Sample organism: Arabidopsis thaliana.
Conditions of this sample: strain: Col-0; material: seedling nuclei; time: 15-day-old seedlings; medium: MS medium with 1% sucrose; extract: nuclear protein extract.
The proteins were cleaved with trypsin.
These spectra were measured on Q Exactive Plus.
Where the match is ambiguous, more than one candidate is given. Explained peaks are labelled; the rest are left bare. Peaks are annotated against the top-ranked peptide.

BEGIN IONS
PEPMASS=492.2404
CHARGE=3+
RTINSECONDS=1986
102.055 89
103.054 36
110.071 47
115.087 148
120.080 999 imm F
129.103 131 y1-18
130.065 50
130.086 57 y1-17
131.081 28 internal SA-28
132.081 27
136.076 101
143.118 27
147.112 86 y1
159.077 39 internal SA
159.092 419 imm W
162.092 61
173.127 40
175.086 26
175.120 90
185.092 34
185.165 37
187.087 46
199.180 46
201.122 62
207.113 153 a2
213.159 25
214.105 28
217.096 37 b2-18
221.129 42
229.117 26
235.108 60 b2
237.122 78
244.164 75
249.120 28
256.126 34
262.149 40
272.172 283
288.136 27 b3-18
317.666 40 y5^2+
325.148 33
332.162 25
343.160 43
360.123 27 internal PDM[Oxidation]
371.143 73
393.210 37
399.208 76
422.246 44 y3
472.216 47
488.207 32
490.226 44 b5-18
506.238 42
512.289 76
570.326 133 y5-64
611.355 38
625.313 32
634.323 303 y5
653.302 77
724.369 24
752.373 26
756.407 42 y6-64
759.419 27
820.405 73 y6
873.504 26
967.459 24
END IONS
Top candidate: FSATTFWPDM[Oxidation]KK (confidence 99%)
PTMs: oxidation on M10
Chemical formula: C69H99N15O19S
Theoretical neutral mass: 1473.6962 Da
Explained intensity: 54%